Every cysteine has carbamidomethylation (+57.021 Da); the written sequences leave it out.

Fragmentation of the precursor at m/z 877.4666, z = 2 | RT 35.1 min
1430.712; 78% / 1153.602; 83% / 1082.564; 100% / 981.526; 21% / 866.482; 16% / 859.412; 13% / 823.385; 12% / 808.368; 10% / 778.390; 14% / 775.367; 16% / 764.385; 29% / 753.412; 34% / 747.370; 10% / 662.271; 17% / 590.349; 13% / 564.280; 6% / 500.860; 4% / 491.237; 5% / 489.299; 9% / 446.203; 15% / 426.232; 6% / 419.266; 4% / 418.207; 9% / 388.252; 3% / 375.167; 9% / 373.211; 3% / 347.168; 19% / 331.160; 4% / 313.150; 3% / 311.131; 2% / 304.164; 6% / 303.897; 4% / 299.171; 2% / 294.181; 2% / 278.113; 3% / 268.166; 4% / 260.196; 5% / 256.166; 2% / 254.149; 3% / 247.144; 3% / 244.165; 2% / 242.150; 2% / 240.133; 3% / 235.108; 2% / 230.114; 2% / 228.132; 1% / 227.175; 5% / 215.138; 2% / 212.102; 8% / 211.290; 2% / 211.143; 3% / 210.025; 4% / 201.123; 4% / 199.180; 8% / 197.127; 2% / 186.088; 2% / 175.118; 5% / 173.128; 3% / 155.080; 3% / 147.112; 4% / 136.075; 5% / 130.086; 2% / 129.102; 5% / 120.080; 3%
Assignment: IIPGGYATDIYTTQLK
Probability correct: 99%
Alternative assignments: none
Formula: C81H128N18O25
Calculated mass: 1752.9298 Da
Mass error: -6.4 ppm
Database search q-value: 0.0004
Precursor neutral mass: 1752.919 Da
Order not fixed by the main ion series: G4-Y6
Assignments: 1082.564 = y9; 1153.602 = y10; 1430.712 = y13; 753.412 = y6; 764.385 = y14^2; 981.526 = y8; 866.482 = y7; 446.203 = int(PGGYA); 590.349 = y5; 489.299 = y4; 375.167 = int(PGGY); 199.180 = a2; 212.102 = int(PGG); 260.196 = y2; 227.175 = b2; 129.102 = y1-18; 136.075 = immonium Y; 331.160 = int(TTQ); 147.112 = y1; 268.166 = int(IPG); 388.252 = y3; 155.080 = int(PG); 211.143 = int(IP); 278.113 = int(GGY); 313.150 = int(TTQ-18); 230.114 = int(TQ); 242.150 = int(QL); 235.108 = int(YA); 130.086 = y1-17

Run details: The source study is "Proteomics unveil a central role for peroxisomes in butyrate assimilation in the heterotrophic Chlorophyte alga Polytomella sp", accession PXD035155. Species: Polytomella sp. SAG 198.80. Sample details: strain: SAG 198.80; material: cells; medium: HAP medium with acetate (1 gC/L); time: exponential growth phase. Cleavage enzyme: trypsin. MS instrument: Q Exactive HF.